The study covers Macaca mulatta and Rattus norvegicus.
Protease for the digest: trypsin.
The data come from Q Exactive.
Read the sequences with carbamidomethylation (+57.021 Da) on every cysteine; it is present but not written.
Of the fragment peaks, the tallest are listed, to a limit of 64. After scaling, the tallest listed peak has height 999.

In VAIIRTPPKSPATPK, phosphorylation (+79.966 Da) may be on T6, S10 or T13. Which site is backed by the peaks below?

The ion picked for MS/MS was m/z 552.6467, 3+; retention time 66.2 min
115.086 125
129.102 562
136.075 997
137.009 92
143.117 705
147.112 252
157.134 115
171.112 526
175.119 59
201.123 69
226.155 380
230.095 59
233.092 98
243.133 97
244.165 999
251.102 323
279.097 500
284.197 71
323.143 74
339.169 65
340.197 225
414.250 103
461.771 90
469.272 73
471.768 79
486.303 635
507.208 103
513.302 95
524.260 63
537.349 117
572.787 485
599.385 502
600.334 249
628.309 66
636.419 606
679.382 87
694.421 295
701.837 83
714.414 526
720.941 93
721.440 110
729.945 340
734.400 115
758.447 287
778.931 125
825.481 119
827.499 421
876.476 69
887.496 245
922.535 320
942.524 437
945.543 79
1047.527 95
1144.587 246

The modification must be on T6, not on S10, to fit y6 at 600.334, y8 at 825.481 and y9 at 922.535. T6 accounts for y6 at 600.334, y8 at 825.481 and y9 at 922.535, which T13 cannot do. Site = T6; peptide = VAIIRT(ph)PPKSPATPK.

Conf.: very high, 99%
Peak assignments: {"y1-H2O": 129.102, "a2": 143.117, "y1": 147.112, "b2": 171.112, "y2-H2O": 226.155, "y2": 244.165, "b3": 284.197, "y9^2": 461.771, "y5": 513.302, "y6": 600.334, "b6-H3PO4": 636.419, "y13-H3PO4^2": 694.421, "y14-H3PO4^2": 729.945, "b6": 734.400, "y14^2": 778.931, "y8": 825.481, "y9": 922.535}